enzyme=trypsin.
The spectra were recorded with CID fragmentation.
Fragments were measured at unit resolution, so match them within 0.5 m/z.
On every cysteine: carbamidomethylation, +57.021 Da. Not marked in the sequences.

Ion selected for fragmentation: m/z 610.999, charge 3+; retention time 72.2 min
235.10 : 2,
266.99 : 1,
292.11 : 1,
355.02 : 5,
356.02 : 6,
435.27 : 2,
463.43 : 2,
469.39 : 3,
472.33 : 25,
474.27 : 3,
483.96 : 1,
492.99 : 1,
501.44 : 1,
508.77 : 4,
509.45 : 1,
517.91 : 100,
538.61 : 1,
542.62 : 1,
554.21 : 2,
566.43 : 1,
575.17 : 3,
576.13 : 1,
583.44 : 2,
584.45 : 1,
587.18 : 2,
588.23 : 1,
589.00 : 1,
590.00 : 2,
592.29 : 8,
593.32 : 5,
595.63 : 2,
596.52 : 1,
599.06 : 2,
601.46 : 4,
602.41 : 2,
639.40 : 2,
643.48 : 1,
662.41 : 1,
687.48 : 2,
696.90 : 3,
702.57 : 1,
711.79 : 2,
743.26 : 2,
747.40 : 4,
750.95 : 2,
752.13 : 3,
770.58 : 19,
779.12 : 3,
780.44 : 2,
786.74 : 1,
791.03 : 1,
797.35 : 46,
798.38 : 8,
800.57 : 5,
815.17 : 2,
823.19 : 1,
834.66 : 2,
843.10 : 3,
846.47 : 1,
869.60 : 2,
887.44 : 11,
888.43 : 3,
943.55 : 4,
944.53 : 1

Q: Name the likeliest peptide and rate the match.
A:
#1 YKFDQDPHLQSVLIK (99%)

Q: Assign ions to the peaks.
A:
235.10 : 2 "?",
266.99 : 1 "?",
292.11 : 1 "?",
355.02 : 5 "?",
356.02 : 6 "?",
435.27 : 2 "?",
463.43 : 2 "?",
469.39 : 3 "y8++",
472.33 : 25 "y4",
474.27 : 3 "?",
483.96 : 1 "?",
492.99 : 1 "?",
501.44 : 1 "?",
508.77 : 4 "y9-H2O++",
509.45 : 1 "?",
517.91 : 100 "y9++",
538.61 : 1 "?",
542.62 : 1 "?",
554.21 : 2 "?",
566.43 : 1 "?",
575.17 : 3 "?",
576.13 : 1 "?",
583.44 : 2 "?",
584.45 : 1 "?",
587.18 : 2 "?",
588.23 : 1 "?",
589.00 : 1 "?",
590.00 : 2 "?",
592.29 : 8 "?",
593.32 : 5 "?",
595.63 : 2 "?",
596.52 : 1 "?",
599.06 : 2 "?",
601.46 : 4 "?",
602.41 : 2 "?",
639.40 : 2 "?",
643.48 : 1 "?",
662.41 : 1 "?",
687.48 : 2 "?",
696.90 : 3 "y12++",
702.57 : 1 "?",
711.79 : 2 "?",
743.26 : 2 "?",
747.40 : 4 "?",
750.95 : 2 "?",
752.13 : 3 "?",
770.58 : 19 "y13++",
779.12 : 3 "?",
780.44 : 2 "?",
786.74 : 1 "?",
791.03 : 1 "?",
797.35 : 46 "b6",
798.38 : 8 "b6 13C",
800.57 : 5 "y7",
815.17 : 2 "?",
823.19 : 1 "?",
834.66 : 2 "?",
843.10 : 3 "b14++",
846.47 : 1 "?",
869.60 : 2 "?",
887.44 : 11 "?",
888.43 : 3 "?",
943.55 : 4 "?",
944.53 : 1 "?"

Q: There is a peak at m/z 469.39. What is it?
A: m/z 469.39 represents y8++, namely the last 8 residues (HLQSVLIK), charge 2+.